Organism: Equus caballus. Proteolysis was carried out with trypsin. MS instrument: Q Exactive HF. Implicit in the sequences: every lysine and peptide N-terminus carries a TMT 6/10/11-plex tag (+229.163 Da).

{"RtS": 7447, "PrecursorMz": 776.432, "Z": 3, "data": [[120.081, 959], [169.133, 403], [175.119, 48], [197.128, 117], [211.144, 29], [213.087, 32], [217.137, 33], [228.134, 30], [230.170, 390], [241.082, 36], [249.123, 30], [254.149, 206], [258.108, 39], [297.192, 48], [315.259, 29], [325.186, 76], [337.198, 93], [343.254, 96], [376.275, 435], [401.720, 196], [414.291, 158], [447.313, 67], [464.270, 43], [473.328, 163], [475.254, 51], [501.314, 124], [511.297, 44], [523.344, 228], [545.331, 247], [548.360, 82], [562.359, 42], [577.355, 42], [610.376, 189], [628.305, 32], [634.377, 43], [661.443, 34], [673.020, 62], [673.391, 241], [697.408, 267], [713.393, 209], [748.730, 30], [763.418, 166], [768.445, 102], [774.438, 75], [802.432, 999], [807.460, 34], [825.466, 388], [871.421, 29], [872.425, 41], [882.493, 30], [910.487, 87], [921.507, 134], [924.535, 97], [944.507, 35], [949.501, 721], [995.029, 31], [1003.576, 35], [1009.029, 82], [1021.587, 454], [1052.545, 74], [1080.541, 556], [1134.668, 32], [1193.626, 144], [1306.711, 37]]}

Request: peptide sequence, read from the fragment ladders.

Precursor: m/z 776.432; charge: 3+; neutral mass: 2326.274 Da.

y-ion ladder, read starting at the C-terminus, from H2O plus a proton (19.018):
y1 376.275: +357.257 = K(+229.16)
y2 523.344: +147.069 = F
y3 610.376: +87.032 = S
y4 697.408: +87.032 = S
y5 768.445: +71.037 = A
y6 825.466: +57.021 = G
y7 924.535: +99.069 = V
y8 1021.587: +97.052 = P
y9 1134.668: +113.081 = L/I
Last y ion to MH+: 1192.61 = a gap of unknown composition

b ions: N-terminus first, starting mass one proton (1.007):
b1 343.254: +342.247 = L/I with the terminal +229.16
b2 414.291: +71.037 = A
b3 545.331: +131.040 = M
b4 673.391: +128.060 = Q
b5 802.432: +129.041 = E
b6 949.501: +147.069 = F
b7 1080.541: +131.040 = M
b8 1193.626: +113.085 = L/I
b9 1306.711: +113.085 = L/I

For the matched peptide, LAMQEFMILPVGASSFK, the calculated mass is 2326.283 Da. The mass differences alone cannot distinguish L from I.

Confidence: confident
Matched peaks: y(1) at 376.28; y(2) at 523.34; y(3) at 610.38; y(4) at 697.41; y(5) at 768.45; y(6) at 825.47; y(7) at 924.54; y(8) at 1021.59; y(8)^2 at 511.30; y(9) at 1134.67; b(1) at 343.25; b(2) at 414.29; b(3) at 545.33; b(4) at 673.39; b(5) at 802.43; b(6) at 949.50; b(7) at 1080.54; b(8) at 1193.63; b(9) at 1306.71; y(6)-18 at 807.46; y(8)-18 at 1003.58; a(1) at 315.26; a(5) at 774.44; a(6) at 921.51; a(7) at 1052.55; internal PV-28 at 169.13; internal PV at 197.13; internal LP at 211.14; internal VGA at 228.13; internal PVG at 254.15; internal QE at 258.11; internal PVGA at 325.19; Imm-F at 120.08; whole tag at 230.17